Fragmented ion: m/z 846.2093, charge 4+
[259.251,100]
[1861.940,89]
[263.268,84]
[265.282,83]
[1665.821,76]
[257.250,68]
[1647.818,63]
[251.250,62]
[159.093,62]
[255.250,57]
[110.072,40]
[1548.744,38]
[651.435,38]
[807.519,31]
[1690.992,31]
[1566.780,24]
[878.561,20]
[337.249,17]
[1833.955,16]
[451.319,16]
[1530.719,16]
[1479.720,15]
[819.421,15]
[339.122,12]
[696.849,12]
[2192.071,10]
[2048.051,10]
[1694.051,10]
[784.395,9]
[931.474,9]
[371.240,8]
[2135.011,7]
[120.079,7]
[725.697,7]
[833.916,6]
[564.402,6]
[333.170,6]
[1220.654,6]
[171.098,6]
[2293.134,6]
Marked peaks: y(1) +K(tmtpro) (451.32), y(2) +L (564.40), y(3) +S (651.44), y(5) +GV (807.52), y(6) +A (878.56), b(8) (1220.65), b(10) 2+ +GD (696.85), b(11) +S (1479.72), b(13) +SV (1665.82), b(15) +PV (1861.94), b(15) 2+ (931.47), b(18) +WSG (2192.07), b(12)-H2O (1548.74), b(13)-H2O (1647.82), a(15) (1833.96), immonium H (110.07), immonium W (159.09)
Top candidate: (tmtpro)-HGWVLGEHGDSSVPVWSGVNVAGVSLK(tmtpro), 99%
Calculated mass: 3380.8127 Da | Precursor error: -1.3 ppm | Matched intensity: 46% | Bonds covered: 11 of 26 | Neutral mass: 3380.808 Da | Residues the ladder does not order: H1-H8, G9-D10, S12-V13, P14-V15, W16-G18, V19-V21, G23-V24

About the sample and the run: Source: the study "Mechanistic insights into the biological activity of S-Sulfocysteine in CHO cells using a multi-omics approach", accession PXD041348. Source species: Cricetulus griseus. Conditions of this sample: run type: fraction series; strain: CHO-K1 GS; material: cells; extract: tryptic peptides, high pH reversed-phase fraction; fraction: fraction 4. The peptides come from proteins digested with trypsin. Instrument of acquisition: timsTOF Pro.